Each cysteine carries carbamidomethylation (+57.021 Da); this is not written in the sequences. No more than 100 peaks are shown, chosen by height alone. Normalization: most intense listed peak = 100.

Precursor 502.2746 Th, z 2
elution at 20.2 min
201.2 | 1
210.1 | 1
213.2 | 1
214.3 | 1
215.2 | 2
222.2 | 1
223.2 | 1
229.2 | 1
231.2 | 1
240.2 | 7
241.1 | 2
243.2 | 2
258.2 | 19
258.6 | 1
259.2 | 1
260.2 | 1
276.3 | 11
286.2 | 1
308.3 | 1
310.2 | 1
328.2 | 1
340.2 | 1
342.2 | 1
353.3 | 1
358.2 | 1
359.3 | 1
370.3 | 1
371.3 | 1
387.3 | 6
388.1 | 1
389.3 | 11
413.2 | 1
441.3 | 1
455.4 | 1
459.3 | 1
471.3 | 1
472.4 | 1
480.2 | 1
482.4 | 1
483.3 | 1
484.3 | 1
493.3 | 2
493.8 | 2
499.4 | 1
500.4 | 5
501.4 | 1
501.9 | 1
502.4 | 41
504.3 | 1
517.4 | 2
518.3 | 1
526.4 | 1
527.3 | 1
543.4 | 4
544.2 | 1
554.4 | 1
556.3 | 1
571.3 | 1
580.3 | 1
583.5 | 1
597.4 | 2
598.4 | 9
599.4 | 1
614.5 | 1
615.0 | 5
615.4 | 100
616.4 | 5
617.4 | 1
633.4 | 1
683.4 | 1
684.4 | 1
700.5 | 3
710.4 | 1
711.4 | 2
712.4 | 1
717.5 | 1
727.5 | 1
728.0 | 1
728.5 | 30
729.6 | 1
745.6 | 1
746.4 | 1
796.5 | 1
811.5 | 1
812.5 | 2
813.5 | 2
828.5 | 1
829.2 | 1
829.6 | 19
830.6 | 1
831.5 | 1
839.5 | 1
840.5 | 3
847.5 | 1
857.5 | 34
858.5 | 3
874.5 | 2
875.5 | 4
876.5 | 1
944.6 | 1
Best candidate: EKEKVNEK
Match confidence: likely, 65%
Measured neutral mass: 1002.535 Da
Fragment assignments: 240.2 [b(2)-H2O], 258.2 [b(2)], 276.3 [y(2)], 387.3 [b(3)], 388.1 [b(3) isotope], 493.3 [parent-H2O++], 700.5 [a(6)], 728.5 [b(6)], 729.6 [b(6) isotope], 829.6 [a(7)], 840.5 [b(7)-NH3], 857.5 [b(7)], 858.5 [b(7) isotope], 874.5 [y(7)]

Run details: The biological material was derived from Homo sapiens. Sample conditions: method: Orbitrap Fusion Lumos, label-free. The enzyme used for digestion was trypsin. Note that fragmentation was by HCD. Fragments were measured at unit resolution, so match them within 0.5 m/z.